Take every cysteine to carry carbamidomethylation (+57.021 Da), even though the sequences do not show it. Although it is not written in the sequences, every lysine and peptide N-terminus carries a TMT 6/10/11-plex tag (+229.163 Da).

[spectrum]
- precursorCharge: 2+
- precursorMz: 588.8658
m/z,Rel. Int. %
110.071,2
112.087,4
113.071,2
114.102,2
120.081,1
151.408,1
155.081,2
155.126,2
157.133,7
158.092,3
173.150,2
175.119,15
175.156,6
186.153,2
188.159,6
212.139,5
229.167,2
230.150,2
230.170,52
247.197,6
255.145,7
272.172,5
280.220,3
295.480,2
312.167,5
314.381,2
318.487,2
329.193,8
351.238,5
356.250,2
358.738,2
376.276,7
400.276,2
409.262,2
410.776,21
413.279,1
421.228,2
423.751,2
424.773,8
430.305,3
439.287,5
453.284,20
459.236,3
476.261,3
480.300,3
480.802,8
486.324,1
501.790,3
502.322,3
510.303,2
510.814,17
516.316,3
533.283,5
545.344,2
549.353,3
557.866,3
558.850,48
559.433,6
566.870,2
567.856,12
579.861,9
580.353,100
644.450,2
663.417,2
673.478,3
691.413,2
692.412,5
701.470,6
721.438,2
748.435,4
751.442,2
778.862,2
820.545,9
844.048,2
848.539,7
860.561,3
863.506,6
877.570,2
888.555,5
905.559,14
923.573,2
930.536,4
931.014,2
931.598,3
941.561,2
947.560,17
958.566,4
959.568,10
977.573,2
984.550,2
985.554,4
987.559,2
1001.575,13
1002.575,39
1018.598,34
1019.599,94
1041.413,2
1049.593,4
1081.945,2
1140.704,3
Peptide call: KGGFGPR [fairly confident]
PTMs: only the fixed ones; Elemental formula: C48[13C]8H91N13[15N]2O12; Error: -0.9 ppm; Intensity explained: 37%; Bonds covered: 5 of 6; Neutral mass: 1175.717 Da; Order taken from the database: K1-G2
Matched peaks: 580.353 [precursor-NH3²⁺], 230.170 [cleaved tag], 453.284 [b5²⁺], 175.119 [y1], 905.559 [b5], 820.545 [a4], 579.861 [precursor-H2O²⁺], 329.193 [y3], 424.773 [b4²⁺], 255.145 [y2-NH3], 848.539 [b4], 701.470 [b3], 559.433 [a1], 312.167 [y3-NH3], 533.283 [y5], 272.172 [y2], 112.087 [imm. R-NH3], 158.092 [y1-NH3], 459.236 [y4-NH3], 476.261 [y4], 673.478 [a3], 877.570 [a5], 644.450 [b2], 120.081 [imm. F]

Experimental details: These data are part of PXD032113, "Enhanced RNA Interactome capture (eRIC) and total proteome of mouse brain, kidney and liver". Origin (species): Mus musculus. Sample conditions: strain: C57BL/6J; genotype: wild type. The enzyme used for digestion was trypsin. The data come from Orbitrap Fusion Lumos.